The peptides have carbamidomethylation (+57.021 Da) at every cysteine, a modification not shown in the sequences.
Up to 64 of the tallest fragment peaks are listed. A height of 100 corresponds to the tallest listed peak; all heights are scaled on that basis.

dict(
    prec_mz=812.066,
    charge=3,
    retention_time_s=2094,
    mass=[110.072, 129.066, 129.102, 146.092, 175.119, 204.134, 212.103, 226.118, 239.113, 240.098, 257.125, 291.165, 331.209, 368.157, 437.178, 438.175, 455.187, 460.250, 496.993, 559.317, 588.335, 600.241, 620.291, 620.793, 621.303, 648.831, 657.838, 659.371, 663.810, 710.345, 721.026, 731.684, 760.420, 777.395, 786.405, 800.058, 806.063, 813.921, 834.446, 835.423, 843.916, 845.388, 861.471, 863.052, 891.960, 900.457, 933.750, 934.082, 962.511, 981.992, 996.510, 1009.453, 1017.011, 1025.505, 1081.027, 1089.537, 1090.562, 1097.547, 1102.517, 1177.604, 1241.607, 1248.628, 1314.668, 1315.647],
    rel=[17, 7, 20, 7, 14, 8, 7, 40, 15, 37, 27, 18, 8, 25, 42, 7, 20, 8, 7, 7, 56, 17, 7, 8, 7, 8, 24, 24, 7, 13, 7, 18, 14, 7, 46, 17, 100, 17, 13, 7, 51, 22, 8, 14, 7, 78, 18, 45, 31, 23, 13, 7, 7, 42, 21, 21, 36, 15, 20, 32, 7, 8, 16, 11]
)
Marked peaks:
m/z 204.134: y2 +GK
m/z 291.165: y3 +S
m/z 588.335: y6 +PSL
m/z 659.371: y7 +A
m/z 760.420: y8 +T
m/z 861.471: y9 +T
m/z 962.511: y10 +T
m/z 1090.562: y12 +GA
m/z 1177.604: y13 +S
m/z 1314.668: y14 +H
m/z 657.838: y14²⁺
m/z 786.405: y17²⁺ +SGI
m/z 843.916: y18²⁺ +D
m/z 900.457: y19²⁺ +L
m/z 981.992: y20²⁺ +Y
m/z 1025.505: y21²⁺ +S
m/z 1089.537: y22²⁺ +Q
m/z 257.125: b2 +QQ
m/z 129.102: y1-H2O
m/z 648.831: y14-H2O²⁺
m/z 777.395: y17-H2O²⁺
m/z 1081.027: y22-NH3²⁺
m/z 239.113: b2-H2O
m/z 240.098: b2-NH3
m/z 368.157: b3-NH3
m/z 455.187: b4-NH3
m/z 1102.517: b10-H2O
m/z 620.291: b11-H2O²⁺
m/z 663.810: b12-H2O²⁺
m/z 806.063: p-H2O³⁺
m/z 129.066: int. GA
m/z 110.072: imm(H)
m/z 620.793: b11-H2O²⁺ isotope
Top candidate: QQQSYLDSGIHSGATTTAPSLSGK 99%
PTMs: none | Calculated mass: 2433.1772 Da | Intensity explained: 67% | Backbone bonds with an ion: 16 of 23 | Protein match: Catenin beta-1 (CTNNB1, P35222) | Location: 26-49 | Order not fixed by the main ion series: S8-I10, G13-A14, P19-L21, G23-K24

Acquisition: The specimen is from Homo sapiens. Frag. method: HCD.